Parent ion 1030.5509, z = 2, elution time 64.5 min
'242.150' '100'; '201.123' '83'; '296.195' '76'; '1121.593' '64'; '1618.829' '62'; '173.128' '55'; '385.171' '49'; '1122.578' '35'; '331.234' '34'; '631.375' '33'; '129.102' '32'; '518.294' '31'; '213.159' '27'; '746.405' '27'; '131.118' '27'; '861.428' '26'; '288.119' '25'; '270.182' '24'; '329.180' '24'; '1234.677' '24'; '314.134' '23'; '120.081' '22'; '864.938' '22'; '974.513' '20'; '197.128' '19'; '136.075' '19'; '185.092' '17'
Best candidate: LSLQPSEAIFLDDLGSNLK [99%]
Bonds covered: 9 of 18
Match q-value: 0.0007
Protein's organism: Mus musculus
Order not shown by the fragments: L1-S2, L3-Q4, P5-A8, G15-K19
Annotated peaks: 518.294 = y5; 631.375 = y6 +L; 746.405 = y7 +D; 861.428 = y8 +D; 974.513 = y9 +L; 1121.593 = y10 +F; 1234.677 = y11 +I; 1618.829 = y15; 201.123 = b2 +LS; 129.102 = y1-H2O; 864.938 = y16-H2O++; 296.195 = b3-H2O; 173.128 = a2; 185.092 = int PS; 242.150 = int LQ; 288.119 = int SEA; 314.134 = int PSE; 329.180 = int SLQ; 385.171 = int PSEA; 120.081 = imm F

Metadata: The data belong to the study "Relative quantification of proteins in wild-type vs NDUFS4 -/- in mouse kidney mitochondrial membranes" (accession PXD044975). organism=Mus musculus. The protease used was trypsin. Mass spectrometer Q Exactive HF, fragmentation HCD.